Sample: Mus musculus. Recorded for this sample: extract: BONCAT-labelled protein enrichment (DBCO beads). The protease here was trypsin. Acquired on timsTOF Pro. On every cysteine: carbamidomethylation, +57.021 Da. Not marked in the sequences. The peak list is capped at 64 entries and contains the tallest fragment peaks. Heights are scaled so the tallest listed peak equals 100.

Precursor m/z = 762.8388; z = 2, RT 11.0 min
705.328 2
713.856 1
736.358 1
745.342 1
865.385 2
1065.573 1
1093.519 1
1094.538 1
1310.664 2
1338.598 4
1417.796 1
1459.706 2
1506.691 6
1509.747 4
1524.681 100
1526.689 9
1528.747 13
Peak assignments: [(736.36, "y5"), (865.39, "y6 +E"), (1094.54, "y8 +TK"), (1338.60, "y10 +DE"), (705.33, "y11++ +A"), (1524.68, "parent")]
Proposed sequence: DADETKEW(diox)IEEK
How sure: 35%